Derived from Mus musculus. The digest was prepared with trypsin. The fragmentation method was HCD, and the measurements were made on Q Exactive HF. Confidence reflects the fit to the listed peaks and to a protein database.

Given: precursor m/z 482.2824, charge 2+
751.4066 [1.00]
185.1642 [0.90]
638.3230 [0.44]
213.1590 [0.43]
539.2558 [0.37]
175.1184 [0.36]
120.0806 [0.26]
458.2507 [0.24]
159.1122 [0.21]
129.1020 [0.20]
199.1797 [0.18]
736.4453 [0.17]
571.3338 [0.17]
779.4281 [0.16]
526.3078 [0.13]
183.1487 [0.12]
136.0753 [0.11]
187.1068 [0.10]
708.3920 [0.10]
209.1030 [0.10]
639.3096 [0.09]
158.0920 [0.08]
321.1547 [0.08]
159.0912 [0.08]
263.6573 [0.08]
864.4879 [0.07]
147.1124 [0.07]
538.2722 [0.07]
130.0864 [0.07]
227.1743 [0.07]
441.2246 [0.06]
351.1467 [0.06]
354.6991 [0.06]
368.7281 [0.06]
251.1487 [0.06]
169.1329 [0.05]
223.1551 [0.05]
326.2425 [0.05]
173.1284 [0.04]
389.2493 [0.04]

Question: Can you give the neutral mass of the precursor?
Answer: Subtract 1.00728 from the m/z and multiply the result by 2: 962.550 Da.

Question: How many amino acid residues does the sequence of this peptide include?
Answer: Residues: 8.

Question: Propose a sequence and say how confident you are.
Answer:
1) VILVSNYR (0.99)

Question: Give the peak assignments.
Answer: y1 = 175.1184; y4 = 539.2558; y5 = 638.3230; y6 = 751.4066; y7 = 864.4879; b2 = 213.1590; b3 = 326.2425; y1-NH3 = 158.0920; y2-NH3 = 321.1547; a2 = 185.1642; IL-CO internal = 199.1797; IL internal = 227.1743; Imm-Y = 136.0753
Probable co-eluting peptide: SVAHLPWR (2+, m/z 483.27): b2 = 187.1068; y3 = 458.2507; y4 = 571.3338; y5 = 708.3920; y6 = 779.4281